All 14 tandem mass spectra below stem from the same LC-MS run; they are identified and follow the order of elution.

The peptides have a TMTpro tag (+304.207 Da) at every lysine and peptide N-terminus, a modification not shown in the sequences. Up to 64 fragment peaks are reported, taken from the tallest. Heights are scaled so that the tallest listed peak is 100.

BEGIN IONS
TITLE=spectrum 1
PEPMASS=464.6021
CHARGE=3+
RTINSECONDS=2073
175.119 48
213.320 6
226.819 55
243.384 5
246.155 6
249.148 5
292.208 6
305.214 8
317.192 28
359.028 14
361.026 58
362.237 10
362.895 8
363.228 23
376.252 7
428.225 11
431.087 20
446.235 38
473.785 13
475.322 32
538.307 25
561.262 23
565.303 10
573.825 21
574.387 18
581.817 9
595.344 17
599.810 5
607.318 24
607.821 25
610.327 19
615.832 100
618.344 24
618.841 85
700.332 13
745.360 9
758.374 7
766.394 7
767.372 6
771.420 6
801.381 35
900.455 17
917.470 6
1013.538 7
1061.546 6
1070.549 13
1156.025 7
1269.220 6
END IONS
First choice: GLVTRDEAAR
Match confidence: very strong, 99%
Molecular formula: C52[13C]7H103N17[15N]2O19
Monoisotopic mass: 1390.7853 Da
Share of listed intensity explained: 37%
Protein's organism: Bdellovibrio bacteriovorus
Peak identities: [(175.119, "y1"), (446.235, "y4"), (801.381, "y7-NH3"), (475.322, "b2"), (317.192, "y3"), (538.307, "b7 2+"), (561.262, "y5"), (573.825, "b8 2+"), (574.387, "b3"), (900.455, "y8-NH3"), (700.332, "y6-NH3"), (473.785, "b6 2+"), (428.225, "y4-H2O"), (362.237, "b1"), (305.214, "cleaved tag"), (1013.538, "y9-NH3"), (246.155, "y2")]

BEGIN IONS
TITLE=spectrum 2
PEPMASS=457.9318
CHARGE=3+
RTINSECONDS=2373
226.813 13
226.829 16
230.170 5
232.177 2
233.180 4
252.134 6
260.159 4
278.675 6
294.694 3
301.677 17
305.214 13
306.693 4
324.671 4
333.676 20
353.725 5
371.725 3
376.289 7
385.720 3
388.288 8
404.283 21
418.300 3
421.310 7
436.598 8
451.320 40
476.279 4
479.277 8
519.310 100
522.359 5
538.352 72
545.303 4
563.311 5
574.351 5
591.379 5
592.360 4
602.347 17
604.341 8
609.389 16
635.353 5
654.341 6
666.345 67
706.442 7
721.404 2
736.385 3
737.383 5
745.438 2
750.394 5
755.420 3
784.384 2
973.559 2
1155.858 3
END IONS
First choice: VDM[Oxidation]PASK
Match confidence: very strong, 99%
Molecular formula: C47[13C]14H104N10[15N]4O18S
Monoisotopic mass: 1370.7725 Da
Share of listed intensity explained: 65%
Protein's organism: Bdellovibrio bacteriovorus
Peak identities: [(519.310, "b2"), (538.352, "y2"), (666.345, "b3"), (451.320, "y1"), (404.283, "b1"), (602.347, "b3-CH4SO"), (609.389, "y3"), (305.214, "cleaved tag"), (436.598, "parent-CH4SO 3+"), (706.442, "y4"), (376.289, "a1"), (591.379, "y3-H2O"), (353.725, "y4 2+"), (592.360, "y3-NH3")]

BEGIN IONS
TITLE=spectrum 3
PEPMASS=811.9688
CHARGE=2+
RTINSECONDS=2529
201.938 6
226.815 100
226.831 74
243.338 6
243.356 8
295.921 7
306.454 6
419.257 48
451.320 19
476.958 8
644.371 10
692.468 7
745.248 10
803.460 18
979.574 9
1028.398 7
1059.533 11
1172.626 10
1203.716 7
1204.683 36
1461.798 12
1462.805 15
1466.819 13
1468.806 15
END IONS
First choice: NPQTGEQIK
Match confidence: strong, 95%
Molecular formula: C58[13C]14H121N15[15N]4O22
Monoisotopic mass: 1621.9285 Da
Share of listed intensity explained: 36%
Protein's organism: Bdellovibrio bacteriovorus
Peak identities: [(419.257, "b1"), (1204.683, "y8"), (451.320, "y1"), (803.460, "parent-NH3 2+"), (1059.533, "b7"), (1172.626, "b8"), (644.371, "b3"), (979.574, "y6"), (692.468, "y3")]

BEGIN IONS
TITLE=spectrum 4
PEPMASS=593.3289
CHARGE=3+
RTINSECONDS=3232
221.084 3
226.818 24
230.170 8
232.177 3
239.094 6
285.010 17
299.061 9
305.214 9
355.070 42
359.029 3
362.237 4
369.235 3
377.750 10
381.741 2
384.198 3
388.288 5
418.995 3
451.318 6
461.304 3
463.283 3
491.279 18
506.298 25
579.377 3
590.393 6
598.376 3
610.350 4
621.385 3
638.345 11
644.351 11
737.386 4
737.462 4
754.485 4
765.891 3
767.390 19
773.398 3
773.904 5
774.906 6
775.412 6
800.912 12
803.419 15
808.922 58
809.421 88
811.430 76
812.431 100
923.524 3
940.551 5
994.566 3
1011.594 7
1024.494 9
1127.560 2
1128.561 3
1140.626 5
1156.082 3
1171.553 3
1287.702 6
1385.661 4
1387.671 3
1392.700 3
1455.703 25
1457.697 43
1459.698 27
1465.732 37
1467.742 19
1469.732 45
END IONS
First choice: GEFEAGEFKR
Match confidence: very strong, 99%
Molecular formula: C68[13C]14H126N16[15N]4O23
Monoisotopic mass: 1776.9656 Da
Share of listed intensity explained: 19%
Protein's organism: Bdellovibrio bacteriovorus
Peak identities: [(506.298, "y6 2+"), (767.390, "b4"), (491.279, "b2"), (644.351, "y8 2+"), (638.345, "b3"), (377.750, "y3 2+"), (1024.494, "b7"), (305.214, "cleaved tag"), (1011.594, "y6"), (1287.702, "y8"), (590.393, "y2-NH3"), (1140.626, "y7"), (940.551, "y5"), (737.462, "y3-NH3"), (362.237, "b1"), (610.350, "a3"), (754.485, "y3"), (923.524, "y5-NH3"), (994.566, "y6-NH3"), (1171.553, "b8"), (463.283, "a2"), (369.235, "y3-NH3 2+")]

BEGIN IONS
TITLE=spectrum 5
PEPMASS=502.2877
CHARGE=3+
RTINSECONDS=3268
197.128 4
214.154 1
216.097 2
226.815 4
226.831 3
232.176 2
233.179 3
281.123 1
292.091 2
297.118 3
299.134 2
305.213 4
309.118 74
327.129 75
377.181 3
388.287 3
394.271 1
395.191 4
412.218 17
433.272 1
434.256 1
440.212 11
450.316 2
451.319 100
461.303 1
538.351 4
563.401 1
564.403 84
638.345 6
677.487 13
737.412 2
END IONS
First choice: EFGVTESK
Match confidence: very strong, 99%
Molecular formula: C55[13C]14H111N11[15N]4O21
Monoisotopic mass: 1503.8430 Da
Share of listed intensity explained: 27%
Protein's organism: Bdellovibrio bacteriovorus
Peak identities: [(451.319, "y1"), (638.345, "b3"), (305.213, "cleaved tag"), (538.351, "y2"), (737.412, "b4"), (434.256, "b1")]

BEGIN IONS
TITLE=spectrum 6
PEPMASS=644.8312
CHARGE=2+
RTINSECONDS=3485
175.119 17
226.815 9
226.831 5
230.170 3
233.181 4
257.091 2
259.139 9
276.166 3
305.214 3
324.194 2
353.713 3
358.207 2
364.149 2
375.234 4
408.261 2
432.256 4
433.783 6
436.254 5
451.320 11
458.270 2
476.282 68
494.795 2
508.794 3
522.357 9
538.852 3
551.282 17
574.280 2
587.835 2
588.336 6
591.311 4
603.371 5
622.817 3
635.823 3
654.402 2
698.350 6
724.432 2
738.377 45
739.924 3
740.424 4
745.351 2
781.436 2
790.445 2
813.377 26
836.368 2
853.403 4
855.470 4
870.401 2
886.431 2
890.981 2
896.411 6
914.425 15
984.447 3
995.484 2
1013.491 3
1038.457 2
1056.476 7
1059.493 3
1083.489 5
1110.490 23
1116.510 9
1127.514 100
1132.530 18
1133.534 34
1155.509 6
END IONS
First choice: MDFDTVTR
Match confidence: very strong, 99%
Molecular formula: C49[13C]7H90N12[15N]2O18S
Monoisotopic mass: 1287.6454 Da
Share of listed intensity explained: 44%
Protein's organism: Bdellovibrio bacteriovorus
Peak identities: [(476.282, "y4"), (738.377, "y6"), (813.377, "b4"), (551.282, "b2"), (175.119, "y1"), (914.425, "b5"), (259.139, "y2-NH3"), (896.411, "b5-H2O"), (698.350, "b3"), (436.254, "b1"), (853.403, "y7"), (591.311, "y5"), (375.234, "y3"), (305.214, "cleaved tag"), (276.166, "y2"), (635.823, "parent-H2O 2+"), (1013.491, "b6"), (408.261, "a1"), (458.270, "y4-H2O"), (358.207, "y3-NH3"), (364.149, "internal-FDT"), (995.484, "b6-H2O"), (886.431, "a5"), (574.280, "y5-NH3")]

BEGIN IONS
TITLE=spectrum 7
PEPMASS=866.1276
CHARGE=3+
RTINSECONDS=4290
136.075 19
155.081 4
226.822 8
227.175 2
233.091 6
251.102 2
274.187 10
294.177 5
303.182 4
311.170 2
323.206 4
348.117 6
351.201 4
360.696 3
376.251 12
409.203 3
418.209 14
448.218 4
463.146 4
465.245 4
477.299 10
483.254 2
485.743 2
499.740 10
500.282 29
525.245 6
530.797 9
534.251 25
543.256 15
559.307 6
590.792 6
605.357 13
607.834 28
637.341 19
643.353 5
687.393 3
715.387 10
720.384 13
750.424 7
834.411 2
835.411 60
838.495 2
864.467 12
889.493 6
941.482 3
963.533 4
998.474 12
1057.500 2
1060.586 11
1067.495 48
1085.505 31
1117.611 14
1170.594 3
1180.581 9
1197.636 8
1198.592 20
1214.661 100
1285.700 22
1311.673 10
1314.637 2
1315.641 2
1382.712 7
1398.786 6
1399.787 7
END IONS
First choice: ATQDDYSLLAPGPVNIHPEVR
Match confidence: very strong, 99%
Molecular formula: C109[13C]7H183N29[15N]2O36
Monoisotopic mass: 2595.3618 Da
Share of listed intensity explained: 79%
Protein's organism: Bdellovibrio bacteriovorus
Peak identities: [(1214.661, "y11"), (835.411, "b5"), (1067.495, "b7-H2O"), (1085.505, "b7"), (500.282, "y4"), (607.834, "y11 2+"), (1285.700, "y12"), (1198.592, "b8"), (637.341, "y5"), (136.075, "imm. Y"), (1117.611, "y10"), (720.384, "b4"), (605.357, "b3"), (864.467, "y7"), (998.474, "b6"), (376.251, "b1"), (1060.586, "y9"), (274.187, "y2"), (1311.673, "b9"), (477.299, "b2"), (1180.581, "b8-H2O"), (530.797, "y9 2+"), (1197.636, "y11-NH3"), (1399.787, "y13 iso1"), (1382.712, "b10"), (750.424, "y6"), (559.307, "y10 2+"), (1398.786, "y13"), (233.091, "internal-YS-H2O"), (643.353, "y12 2+"), (351.201, "internal-PGPV"), (465.245, "internal-PGPVN"), (155.081, "internal-PG"), (963.533, "y8"), (1170.594, "a8"), (251.102, "internal-YS"), (483.254, "y4-NH3"), (311.170, "internal-PVN"), (227.175, "internal-LL")]

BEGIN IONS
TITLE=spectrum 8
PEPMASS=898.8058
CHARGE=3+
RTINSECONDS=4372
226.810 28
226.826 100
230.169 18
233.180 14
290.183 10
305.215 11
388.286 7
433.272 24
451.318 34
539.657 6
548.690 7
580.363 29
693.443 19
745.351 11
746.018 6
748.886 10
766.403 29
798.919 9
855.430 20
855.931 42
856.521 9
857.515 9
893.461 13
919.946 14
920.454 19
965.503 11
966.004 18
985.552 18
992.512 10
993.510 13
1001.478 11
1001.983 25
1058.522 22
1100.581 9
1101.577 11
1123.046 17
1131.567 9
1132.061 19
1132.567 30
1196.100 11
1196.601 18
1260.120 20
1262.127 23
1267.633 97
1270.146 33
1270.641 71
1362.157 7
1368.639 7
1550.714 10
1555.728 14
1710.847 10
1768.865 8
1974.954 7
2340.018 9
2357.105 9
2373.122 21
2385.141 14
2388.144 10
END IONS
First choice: QFGESRPNQFVDEYLEK
Match confidence: very strong, 99%
Molecular formula: C109[13C]14H186N26[15N]4O37
Monoisotopic mass: 2693.3946 Da
Share of listed intensity explained: 33%
Protein's organism: Bdellovibrio bacteriovorus
Peak identities: [(451.318, "y1"), (1132.567, "y16 2+ iso2"), (580.363, "y2"), (766.403, "b4"), (1001.983, "b14 2+ iso1"), (433.272, "b1"), (855.430, "b12 2+"), (920.454, "b13 2+ iso1"), (693.443, "y3"), (1132.061, "y16 2+ iso1"), (985.552, "y5"), (1123.046, "y16-NH3 2+"), (919.946, "b13 2+"), (305.215, "cleaved tag"), (1001.478, "b14 2+"), (1101.577, "y6 iso1"), (992.512, "b6-NH3"), (1100.581, "y6"), (1131.567, "y16 2+"), (856.521, "y4")]

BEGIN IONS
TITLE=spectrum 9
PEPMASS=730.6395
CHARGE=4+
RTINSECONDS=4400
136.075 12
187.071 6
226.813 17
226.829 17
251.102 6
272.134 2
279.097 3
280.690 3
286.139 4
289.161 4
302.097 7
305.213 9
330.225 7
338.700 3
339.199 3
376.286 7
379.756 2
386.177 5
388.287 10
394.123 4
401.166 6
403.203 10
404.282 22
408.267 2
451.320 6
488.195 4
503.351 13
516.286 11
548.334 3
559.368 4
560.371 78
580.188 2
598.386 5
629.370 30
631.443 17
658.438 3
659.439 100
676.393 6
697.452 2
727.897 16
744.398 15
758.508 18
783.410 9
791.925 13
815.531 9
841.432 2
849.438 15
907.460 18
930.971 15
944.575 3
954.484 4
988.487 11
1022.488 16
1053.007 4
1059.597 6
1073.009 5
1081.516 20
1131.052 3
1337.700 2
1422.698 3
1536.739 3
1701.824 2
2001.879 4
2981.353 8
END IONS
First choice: VVGVVGEDYDQKDYDLLNNR
Match confidence: very strong, 99%
Molecular formula: C116[13C]14H205N29[15N]4O42
Monoisotopic mass: 2918.5271 Da
Share of listed intensity explained: 82%
Protein's organism: Bdellovibrio bacteriovorus
Peak identities: [(659.439, "b4"), (560.371, "b3"), (629.370, "y5"), (404.282, "b1"), (1081.516, "y15 2+"), (758.508, "b5"), (907.460, "y7"), (631.443, "a4"), (727.897, "y9 2+"), (1022.488, "y8"), (744.398, "y6"), (930.971, "y12 2+"), (849.438, "y11 2+"), (791.925, "y10 2+"), (503.351, "b2"), (136.075, "imm. Y"), (516.286, "y4"), (988.487, "y13 2+"), (403.203, "y3"), (783.410, "y10-NH3 2+"), (305.213, "cleaved tag"), (815.531, "b6"), (302.097, "internal-GED"), (376.286, "a1"), (401.166, "internal-VGED"), (676.393, "internal-DQK"), (1059.597, "b8"), (251.102, "internal-DY-CO"), (187.071, "internal-GE"), (386.177, "y3-NH3"), (1073.009, "y15-NH3 2+"), (289.161, "y2"), (1053.007, "y14 2+"), (394.123, "internal-DYD"), (286.139, "internal-VGE"), (1131.052, "y16 2+"), (279.097, "internal-DY"), (944.575, "b7"), (548.334, "internal-KD"), (272.134, "y2-NH3")]

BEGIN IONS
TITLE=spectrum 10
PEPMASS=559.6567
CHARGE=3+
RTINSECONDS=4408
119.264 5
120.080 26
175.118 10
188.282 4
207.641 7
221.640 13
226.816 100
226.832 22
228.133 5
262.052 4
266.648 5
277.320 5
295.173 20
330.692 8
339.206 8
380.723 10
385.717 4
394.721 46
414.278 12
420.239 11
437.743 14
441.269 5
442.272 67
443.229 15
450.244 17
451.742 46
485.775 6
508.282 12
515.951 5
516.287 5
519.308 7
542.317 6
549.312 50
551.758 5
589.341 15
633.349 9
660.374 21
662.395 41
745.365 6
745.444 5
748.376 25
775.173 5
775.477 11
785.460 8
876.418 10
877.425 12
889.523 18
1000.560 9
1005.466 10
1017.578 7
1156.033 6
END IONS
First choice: HFAQNLIVGFAR
Match confidence: very strong, 99%
Molecular formula: C72[13C]7H122N20[15N]2O18
Monoisotopic mass: 1675.9483 Da
Share of listed intensity explained: 60%
Protein's organism: Bdellovibrio bacteriovorus
Peak identities: [(442.272, "b1"), (549.312, "y5"), (451.742, "b5 2+"), (394.721, "b4 2+"), (662.395, "y6"), (120.080, "imm. F"), (660.374, "b3"), (295.173, "b2 2+"), (889.523, "y8"), (450.244, "y4"), (589.341, "b2"), (443.229, "b5-NH3 2+"), (221.640, "b1 2+"), (414.278, "a1"), (508.282, "b6 2+"), (775.477, "y7"), (175.118, "y1"), (1000.560, "y9-NH3"), (330.692, "b3 2+"), (1017.578, "y9"), (228.133, "internal-NL"), (266.648, "y5-NH3 2+"), (385.717, "b4-H2O 2+")]

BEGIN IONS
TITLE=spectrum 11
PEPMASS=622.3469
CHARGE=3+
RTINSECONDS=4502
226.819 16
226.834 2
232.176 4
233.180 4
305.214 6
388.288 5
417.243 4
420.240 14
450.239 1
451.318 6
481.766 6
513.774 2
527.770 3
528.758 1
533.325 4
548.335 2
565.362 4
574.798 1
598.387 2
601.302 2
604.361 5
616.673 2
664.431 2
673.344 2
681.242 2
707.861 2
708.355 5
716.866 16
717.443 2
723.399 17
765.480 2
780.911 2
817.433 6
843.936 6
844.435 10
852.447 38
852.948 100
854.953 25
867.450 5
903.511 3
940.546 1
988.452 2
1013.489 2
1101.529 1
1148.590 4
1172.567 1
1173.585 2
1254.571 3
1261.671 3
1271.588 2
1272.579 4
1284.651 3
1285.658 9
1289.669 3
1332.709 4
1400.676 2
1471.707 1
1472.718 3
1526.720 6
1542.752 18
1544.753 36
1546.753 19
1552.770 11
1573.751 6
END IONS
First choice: DLAPNTSYTFK
Match confidence: strong, 90%
Molecular formula: C73[13C]14H135N15[15N]4O25
Monoisotopic mass: 1864.0228 Da
Share of listed intensity explained: 14%
Protein's organism: Bdellovibrio bacteriovorus
Peak identities: [(723.399, "y10 2+"), (420.240, "b1"), (451.318, "y1"), (305.214, "cleaved tag"), (604.361, "b3"), (1148.590, "b8-H2O"), (1332.709, "y9"), (533.325, "b2"), (1261.671, "y8"), (598.387, "y2"), (616.673, "parent-NH3 3+")]

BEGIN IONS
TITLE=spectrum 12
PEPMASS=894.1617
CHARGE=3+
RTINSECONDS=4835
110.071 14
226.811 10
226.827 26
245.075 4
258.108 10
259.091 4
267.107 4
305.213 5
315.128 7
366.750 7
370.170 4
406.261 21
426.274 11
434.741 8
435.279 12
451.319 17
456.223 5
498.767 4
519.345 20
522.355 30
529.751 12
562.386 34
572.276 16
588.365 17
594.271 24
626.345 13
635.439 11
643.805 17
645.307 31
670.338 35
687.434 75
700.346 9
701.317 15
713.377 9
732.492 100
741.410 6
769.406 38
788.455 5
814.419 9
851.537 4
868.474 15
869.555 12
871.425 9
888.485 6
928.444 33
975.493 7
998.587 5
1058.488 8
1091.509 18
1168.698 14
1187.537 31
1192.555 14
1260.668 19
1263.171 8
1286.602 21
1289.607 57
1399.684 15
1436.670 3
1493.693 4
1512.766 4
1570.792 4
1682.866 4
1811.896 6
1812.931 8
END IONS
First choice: TGYSTDEEVLLGLEHPIAK
Match confidence: very strong, 99%
Molecular formula: C108[13C]14H196N24[15N]4O38
Monoisotopic mass: 2679.4616 Da
Share of listed intensity explained: 36%
Protein's organism: Bdellovibrio bacteriovorus
Peak identities: [(732.492, "y4"), (1187.537, "b8"), (522.355, "y2"), (406.261, "b1"), (1286.602, "b9"), (451.319, "y1"), (1399.684, "b10"), (1168.698, "y8"), (110.071, "imm. H"), (626.345, "b3"), (869.555, "y5"), (435.279, "y5 2+"), (635.439, "y3"), (713.377, "b4"), (814.419, "b5"), (1058.488, "b7"), (366.750, "y4 2+"), (888.485, "parent-NH3 3+"), (305.213, "cleaved tag"), (998.587, "y6"), (1512.766, "b11"), (1682.866, "b13")]

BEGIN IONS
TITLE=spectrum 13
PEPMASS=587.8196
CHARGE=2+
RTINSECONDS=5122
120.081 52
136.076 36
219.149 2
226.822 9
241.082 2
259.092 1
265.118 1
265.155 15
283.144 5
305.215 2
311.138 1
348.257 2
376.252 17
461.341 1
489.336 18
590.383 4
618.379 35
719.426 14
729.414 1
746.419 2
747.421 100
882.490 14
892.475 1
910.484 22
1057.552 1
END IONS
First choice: ALEEYFV
Match confidence: very strong, 99%
Molecular formula: C50[13C]7H84N8[15N]2O16
Monoisotopic mass: 1173.6242 Da
Share of listed intensity explained: 96%
Protein's organism: Bdellovibrio bacteriovorus
Peak identities: [(747.421, "b4"), (120.081, "imm. F"), (136.076, "imm. Y"), (618.379, "b3"), (910.484, "b5"), (489.336, "b2"), (376.252, "b1"), (265.155, "y2"), (719.426, "a4"), (882.490, "a5"), (283.144, "internal-YF-CO"), (590.383, "a3"), (348.257, "a1"), (305.215, "cleaved tag"), (241.082, "internal-EE-H2O"), (461.341, "a2"), (259.092, "internal-EE"), (729.414, "b4-H2O"), (892.475, "b5-H2O"), (1057.552, "b6"), (311.138, "internal-YF")]

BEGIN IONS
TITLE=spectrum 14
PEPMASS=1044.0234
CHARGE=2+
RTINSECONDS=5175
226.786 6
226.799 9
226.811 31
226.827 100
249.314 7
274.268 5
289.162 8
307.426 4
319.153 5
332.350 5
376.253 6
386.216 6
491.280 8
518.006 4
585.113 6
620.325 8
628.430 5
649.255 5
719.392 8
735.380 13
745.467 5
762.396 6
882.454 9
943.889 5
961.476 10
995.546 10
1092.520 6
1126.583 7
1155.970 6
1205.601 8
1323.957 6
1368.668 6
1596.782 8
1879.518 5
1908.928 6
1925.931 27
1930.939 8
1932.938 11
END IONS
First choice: ADEVYLMPEGLFENR
Match confidence: very strong, 99%
Molecular formula: C87[13C]7H144N20[15N]2O29S
Monoisotopic mass: 2086.0366 Da
Share of listed intensity explained: 29%
Protein's organism: Bdellovibrio bacteriovorus
Peak identities: [(735.380, "y6"), (961.476, "y8"), (995.546, "b6"), (882.454, "b5"), (491.280, "b2"), (289.162, "y2"), (1596.782, "y13"), (1205.601, "y10"), (719.392, "b4"), (620.325, "b3"), (1126.583, "b7"), (1368.668, "y11"), (1092.520, "y9"), (376.253, "b1")]

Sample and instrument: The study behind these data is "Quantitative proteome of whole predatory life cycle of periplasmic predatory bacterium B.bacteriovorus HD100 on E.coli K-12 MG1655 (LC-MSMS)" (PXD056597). The sample originates from Bdellovibrio bacteriovorus HD100. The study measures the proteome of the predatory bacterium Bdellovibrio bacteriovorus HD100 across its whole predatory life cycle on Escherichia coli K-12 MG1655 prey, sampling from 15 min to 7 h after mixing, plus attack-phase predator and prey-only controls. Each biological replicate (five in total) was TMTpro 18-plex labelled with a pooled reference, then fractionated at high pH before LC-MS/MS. Cell pellets boiled in SDS/DTT, SP3 cleanup, trypsin digestion, TMTpro 18-plex labelling with pooled reference, high-pH reversed-phase prefractionation into 9 pools, nano-LC C18 DDA on Orbitrap with HCD. Experimental condition: strain: HD100 and K-12 MG1655; material: cell pellet; genotype: wild type; medium: Ca/HEPES buffer. Proteins were subjected to digestion with trypsin. Mass spectrometer used: Orbitrap Fusion Lumos.